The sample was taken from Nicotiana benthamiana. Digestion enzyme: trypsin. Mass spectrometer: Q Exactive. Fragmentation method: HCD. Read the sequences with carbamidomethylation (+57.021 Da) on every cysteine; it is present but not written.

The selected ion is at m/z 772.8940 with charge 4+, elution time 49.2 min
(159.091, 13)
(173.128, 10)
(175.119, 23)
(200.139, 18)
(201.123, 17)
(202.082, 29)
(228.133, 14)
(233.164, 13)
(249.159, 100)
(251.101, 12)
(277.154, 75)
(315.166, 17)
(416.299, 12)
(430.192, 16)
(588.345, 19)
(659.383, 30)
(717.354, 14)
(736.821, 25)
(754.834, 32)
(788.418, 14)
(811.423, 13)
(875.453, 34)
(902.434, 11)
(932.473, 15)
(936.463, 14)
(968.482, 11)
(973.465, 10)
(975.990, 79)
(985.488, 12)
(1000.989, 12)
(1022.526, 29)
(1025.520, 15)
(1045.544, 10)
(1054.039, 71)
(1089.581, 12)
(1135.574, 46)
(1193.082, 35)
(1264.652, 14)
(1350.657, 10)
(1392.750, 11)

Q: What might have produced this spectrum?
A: {"LYISNLDYGVSNEDIKELFSEAGDLKR": 0.99}

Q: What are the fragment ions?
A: {"175.119": "y_1", "416.299": "y_3", "588.345": "y_5", "659.383": "y_6", "788.418": "y_7", "875.453": "y_8", "1022.526": "y_9", "1264.652": "y_11", "1392.750": "y_12", "932.473": "y_16++", "975.990": "y_17++", "1025.520": "y_18++", "1054.039": "y_19++", "1135.574": "y_20++", "1193.082": "y_21++", "277.154": "b_2", "200.139": "y_3-NH3++", "249.159": "a_2", "173.128": "internal-IS-CO", "201.123": "internal-IS", "202.082": "internal-SN", "228.133": "internal-NL", "315.166": "internal-ISN", "430.192": "internal-SNLD"}